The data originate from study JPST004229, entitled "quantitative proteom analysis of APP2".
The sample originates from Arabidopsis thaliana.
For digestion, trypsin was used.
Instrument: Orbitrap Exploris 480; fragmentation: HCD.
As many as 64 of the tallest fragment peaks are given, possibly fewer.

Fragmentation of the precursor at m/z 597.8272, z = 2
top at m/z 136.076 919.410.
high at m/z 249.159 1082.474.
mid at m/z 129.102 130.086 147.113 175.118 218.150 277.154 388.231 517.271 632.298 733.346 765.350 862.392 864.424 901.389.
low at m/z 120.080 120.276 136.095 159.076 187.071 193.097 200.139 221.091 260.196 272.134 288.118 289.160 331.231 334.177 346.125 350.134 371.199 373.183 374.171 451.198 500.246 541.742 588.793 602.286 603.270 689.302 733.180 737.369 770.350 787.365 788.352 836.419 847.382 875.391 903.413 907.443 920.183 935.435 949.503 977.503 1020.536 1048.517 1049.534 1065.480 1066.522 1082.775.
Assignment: RTDAGTYVIAK - very strong
Mods: none; Chemical formula: C52H87N15O17; Calculated mass: 1193.6404 Da; Measured neutral mass: 1193.640 Da; Order taken from the database: R1-D3, A4-T6
Fragment matches: 129.102: y1-H2O, 130.086: y1-NH3, 136.076: imm(Y), 147.113: y1, 200.139: y2-H2O, 218.150: y2, 288.118: int(TDA), 331.231: y3, 373.183: b3, 374.171: b7-H2O(2+), 602.286: b6, 765.350: b7, 836.419: a8, 847.382: b8-NH3, 864.424: b8, 949.503: a9, 977.503: b9, 1020.536: y10-H2O
Apparently also in the isolation window: IYGETDEVNR, 2+, precursor 598.28. Ions: 175.118: y1, 277.154: b2, 289.160: y2, 334.177: b3, 388.231: y3, 517.271: y4, 632.298: y5, 733.346: y6, 862.392: y7, 919.410: y8, 1082.474: y9